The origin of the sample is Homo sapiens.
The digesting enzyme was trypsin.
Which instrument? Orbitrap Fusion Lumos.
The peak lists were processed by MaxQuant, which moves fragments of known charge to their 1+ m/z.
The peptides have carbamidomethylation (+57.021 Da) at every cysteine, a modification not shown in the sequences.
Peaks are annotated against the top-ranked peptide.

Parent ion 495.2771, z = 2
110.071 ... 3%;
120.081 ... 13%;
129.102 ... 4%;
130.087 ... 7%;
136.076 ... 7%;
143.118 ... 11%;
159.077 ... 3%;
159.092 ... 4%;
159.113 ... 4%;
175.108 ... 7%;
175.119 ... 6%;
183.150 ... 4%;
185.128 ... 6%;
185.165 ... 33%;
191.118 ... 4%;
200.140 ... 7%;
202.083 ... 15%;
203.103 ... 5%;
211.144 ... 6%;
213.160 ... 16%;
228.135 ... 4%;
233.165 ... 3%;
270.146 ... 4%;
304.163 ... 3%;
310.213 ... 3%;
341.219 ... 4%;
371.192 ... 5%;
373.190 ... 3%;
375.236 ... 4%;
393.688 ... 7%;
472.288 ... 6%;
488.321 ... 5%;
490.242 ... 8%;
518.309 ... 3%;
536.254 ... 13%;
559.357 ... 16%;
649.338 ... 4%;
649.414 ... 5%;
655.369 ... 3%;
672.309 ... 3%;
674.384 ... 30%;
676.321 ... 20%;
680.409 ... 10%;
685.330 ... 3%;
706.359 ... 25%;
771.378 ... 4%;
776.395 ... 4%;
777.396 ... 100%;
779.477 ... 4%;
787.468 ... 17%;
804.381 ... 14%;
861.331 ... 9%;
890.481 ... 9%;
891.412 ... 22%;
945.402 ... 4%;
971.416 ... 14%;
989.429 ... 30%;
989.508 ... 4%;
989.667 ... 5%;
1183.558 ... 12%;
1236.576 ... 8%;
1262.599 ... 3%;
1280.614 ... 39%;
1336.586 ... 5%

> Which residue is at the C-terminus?
R (arginine).

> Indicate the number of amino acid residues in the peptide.
Number of residues: 9.

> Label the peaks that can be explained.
{"y1 +R[Label:13C(6)15N(4)]": 185.128, "y3 +MG": 373.190, "y4 +Y": 536.254, "y5 +L": 649.338, "y6 +G": 706.359, "y7 +A": 777.396, "y8 +L": 890.481, "b2 +VL": 213.160, "b4 +AG": 341.219, "a2": 185.165, "immonium Y": 136.076}

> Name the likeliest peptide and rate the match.
VLAGLYMGR[Label:13C(6)15N(4)]
Confidence: confident

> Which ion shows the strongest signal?
mz=777.396; ion=y7; description=the last 7 residues (AGLYMGR), charge 1+

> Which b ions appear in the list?
b2 and b4.

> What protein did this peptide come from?
Stalled ribosome sensor GCN1 (GCN1, Q92616), residues 1885 to 1893.

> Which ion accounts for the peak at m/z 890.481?
m/z 890.481, ion y8, the last 8 residues (LAGLYMGR), charge 1+.